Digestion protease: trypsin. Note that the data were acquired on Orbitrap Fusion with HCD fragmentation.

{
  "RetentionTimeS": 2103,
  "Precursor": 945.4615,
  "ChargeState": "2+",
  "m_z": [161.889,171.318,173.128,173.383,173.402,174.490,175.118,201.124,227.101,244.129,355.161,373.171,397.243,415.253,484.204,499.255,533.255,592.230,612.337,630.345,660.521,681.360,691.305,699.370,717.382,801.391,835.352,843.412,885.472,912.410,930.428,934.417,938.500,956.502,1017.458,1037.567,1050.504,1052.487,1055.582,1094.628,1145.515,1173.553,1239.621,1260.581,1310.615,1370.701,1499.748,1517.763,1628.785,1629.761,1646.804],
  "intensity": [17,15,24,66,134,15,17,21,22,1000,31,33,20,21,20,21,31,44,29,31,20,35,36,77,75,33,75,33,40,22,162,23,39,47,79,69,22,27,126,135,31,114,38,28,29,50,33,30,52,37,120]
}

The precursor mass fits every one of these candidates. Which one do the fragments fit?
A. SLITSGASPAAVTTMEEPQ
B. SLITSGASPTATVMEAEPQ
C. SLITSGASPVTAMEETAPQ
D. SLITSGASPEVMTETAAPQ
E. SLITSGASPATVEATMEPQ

Which one? A, SLITSGASPAAVTTMEEPQ.

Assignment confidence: very strong, 99%
Identified fragments: 173.128 -> a2 | 201.124 -> b2 | 227.101 -> y2-NH3 | 244.129 -> y2 | 355.161 -> y3-H2O | 373.171 -> y3 | 397.243 -> b4-H2O | 415.253 -> b4 | 484.204 -> y4-H2O | 612.337 -> b7-H2O | 630.345 -> b7 | 699.370 -> b8-H2O | 717.382 -> b8 | 835.352 -> y7 | 885.472 -> b10 | 934.417 -> y8 | 938.500 -> b11-H2O | 956.502 -> b11 | 1037.567 -> b12-H2O | 1055.582 -> b12 | 1173.553 -> y11 | 1260.581 -> y12 | 1370.701 -> b15-H2O | 1499.748 -> b16-H2O | 1517.763 -> b16 | 1628.785 -> b17-H2O | 1646.804 -> b17